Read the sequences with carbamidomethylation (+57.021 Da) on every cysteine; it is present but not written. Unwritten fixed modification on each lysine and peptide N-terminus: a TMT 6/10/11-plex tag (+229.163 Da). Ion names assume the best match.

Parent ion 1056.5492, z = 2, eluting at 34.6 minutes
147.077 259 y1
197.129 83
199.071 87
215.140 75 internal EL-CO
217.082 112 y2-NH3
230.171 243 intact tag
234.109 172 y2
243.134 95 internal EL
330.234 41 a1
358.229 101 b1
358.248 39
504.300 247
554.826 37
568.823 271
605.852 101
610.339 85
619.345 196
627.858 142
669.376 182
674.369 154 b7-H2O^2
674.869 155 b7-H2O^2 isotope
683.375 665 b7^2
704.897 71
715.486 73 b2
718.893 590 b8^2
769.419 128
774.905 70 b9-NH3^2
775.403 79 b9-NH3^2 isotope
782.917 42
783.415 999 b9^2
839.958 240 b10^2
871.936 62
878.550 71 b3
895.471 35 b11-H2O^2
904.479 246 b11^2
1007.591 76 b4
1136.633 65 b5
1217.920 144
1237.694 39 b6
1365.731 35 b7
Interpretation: QKYEETQAELEASQ
Match confidence: 99%
Other possibilities: none close
Modifications: only the fixed ones; Formula: C85[13C]8H148N20[15N]2O33; Calculated monoisotopic mass: 2111.0788 Da; Bond coverage: 13 of 13; Protein match: Myosin-4 (Myh4, Q5SX39); Specificity: one end was not made by the enzyme

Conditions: The origin of the sample is Mus musculus. Conditions of this sample: strain: C57BL/6 background; material: tibialis anterior muscle; health: mixed: healthy and Duchenne muscular dystrophy models; multiplexed genotypes: wild type, mdx, mdx52 (3 mice each); fraction: IEF fraction 25. Proteins were proteolysed with trypsin. The fragmentation method was HCD, and the measurements were made on Q Exactive.